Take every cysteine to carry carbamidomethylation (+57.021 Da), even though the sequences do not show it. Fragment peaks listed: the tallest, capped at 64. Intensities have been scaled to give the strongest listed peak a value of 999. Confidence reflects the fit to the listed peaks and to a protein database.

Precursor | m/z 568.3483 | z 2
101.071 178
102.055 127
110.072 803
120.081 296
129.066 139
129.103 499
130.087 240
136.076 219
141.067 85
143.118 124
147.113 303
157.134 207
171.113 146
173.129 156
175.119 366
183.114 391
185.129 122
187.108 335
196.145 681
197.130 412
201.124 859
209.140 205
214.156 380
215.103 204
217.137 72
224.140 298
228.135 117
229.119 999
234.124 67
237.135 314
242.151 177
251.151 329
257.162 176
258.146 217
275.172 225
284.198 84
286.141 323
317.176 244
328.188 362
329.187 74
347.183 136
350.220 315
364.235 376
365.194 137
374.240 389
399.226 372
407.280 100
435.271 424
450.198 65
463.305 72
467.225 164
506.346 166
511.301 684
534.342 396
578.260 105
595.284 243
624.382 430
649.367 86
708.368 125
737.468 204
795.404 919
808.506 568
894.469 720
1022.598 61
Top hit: LDVAIIHVQK 99%
Elemental formula: C52H90N14O14
Backbone bonds with an ion: 9 of 9
Order not shown by the fragments: none
Assigned peaks: y1 at 147.113, y2 at 275.172, y3 at 374.240, y4 at 511.301, y5 at 624.382, y6 at 737.468, y7 at 808.506, y9 at 1022.598, b2 at 229.119, b3 at 328.188, b4 at 399.226, y1-H2O at 129.103, y1-NH3 at 130.087, y2-H2O at 257.162, y2-NH3 at 258.146, a2 at 201.124, int VAI at 284.198, int DVA at 286.141, int IHV at 350.220, int IIH at 364.235, int HVQ at 365.194, int AIIH at 435.271, int IIHV at 463.305, immonium Q at 101.071, immonium H at 110.072
Looks chimeric with: QLVSLQYER (2+), giving y1 at 175.119, b2 at 242.151, y3 at 467.225, y4 at 595.284, y5 at 708.368, y6 at 795.404, y7 at 894.469

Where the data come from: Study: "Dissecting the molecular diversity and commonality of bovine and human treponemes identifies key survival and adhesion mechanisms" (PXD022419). The sample: material: cell pellet. Digestion: trypsin. The mass spectrometer used for acquisition was Q Exactive.